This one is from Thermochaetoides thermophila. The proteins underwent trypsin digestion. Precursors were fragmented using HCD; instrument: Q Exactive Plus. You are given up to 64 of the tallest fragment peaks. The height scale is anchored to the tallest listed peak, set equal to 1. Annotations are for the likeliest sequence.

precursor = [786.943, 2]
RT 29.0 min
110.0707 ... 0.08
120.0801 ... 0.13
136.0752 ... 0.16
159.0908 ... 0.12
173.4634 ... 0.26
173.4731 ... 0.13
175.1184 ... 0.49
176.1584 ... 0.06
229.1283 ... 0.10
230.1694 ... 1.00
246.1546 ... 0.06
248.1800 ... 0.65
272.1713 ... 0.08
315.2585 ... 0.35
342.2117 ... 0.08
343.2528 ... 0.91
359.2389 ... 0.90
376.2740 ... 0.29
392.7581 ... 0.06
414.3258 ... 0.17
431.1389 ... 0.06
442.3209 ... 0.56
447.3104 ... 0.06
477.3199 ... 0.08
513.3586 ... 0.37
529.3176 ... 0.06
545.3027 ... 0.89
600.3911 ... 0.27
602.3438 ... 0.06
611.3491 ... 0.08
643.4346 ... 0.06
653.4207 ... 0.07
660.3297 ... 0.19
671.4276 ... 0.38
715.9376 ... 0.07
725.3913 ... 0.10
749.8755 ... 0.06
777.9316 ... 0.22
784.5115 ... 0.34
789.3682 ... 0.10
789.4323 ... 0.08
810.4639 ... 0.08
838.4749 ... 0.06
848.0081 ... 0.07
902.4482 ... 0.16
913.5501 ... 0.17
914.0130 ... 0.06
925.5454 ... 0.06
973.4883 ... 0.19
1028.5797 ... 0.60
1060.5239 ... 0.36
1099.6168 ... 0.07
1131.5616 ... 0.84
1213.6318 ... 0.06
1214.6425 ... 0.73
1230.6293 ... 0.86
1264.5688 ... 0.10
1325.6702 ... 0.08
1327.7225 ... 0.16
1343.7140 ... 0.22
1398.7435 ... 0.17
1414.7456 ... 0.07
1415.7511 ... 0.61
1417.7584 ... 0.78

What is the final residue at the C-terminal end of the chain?
R, arginine.

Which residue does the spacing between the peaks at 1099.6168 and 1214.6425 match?
Gap 115.0257: aspartate (D), residue mass 115.0269.

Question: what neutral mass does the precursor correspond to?
M = (m/z − 1.00728) × 2 = 1571.871 Da.

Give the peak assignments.
y1 175.1184
y2-NH3 229.1283
cleaved tag 230.1694
y2 246.1546
a1 315.2585
y3-NH3 342.2117
b1 343.2528
y3 359.2389
a2 414.3258
int(EDAD) 431.1389
b2 442.3209
b3 513.3586
y5 545.3027
b4 600.3911
a5 643.4346
b5-H2O 653.4207
y6 660.3297
b5 671.4276
precursor-H2O++ 777.9316
b6 784.5115
y7 789.3682
y8 902.4482
b7 913.5501
y9 973.4883
b8 1028.5797
y10 1060.5239
b9 1099.6168
y11 1131.5616
b10 1214.6425
y12 1230.6293
b11 1327.7225

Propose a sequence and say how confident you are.
[TMT6plex]-LVASALEDADLAR
Confidence in the match: 0.99

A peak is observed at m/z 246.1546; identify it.
m/z 246.1546 = y2; the last 2 residues (AR), charge 1+.

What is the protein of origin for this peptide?
Nucleoporin NUP188 (NUP188, G0SFH5, Chaetomium thermophilum), residues 28 to 40.

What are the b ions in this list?
b1, b2, b3, b4, b5, b6, b7, b8, b9, b10 and b11.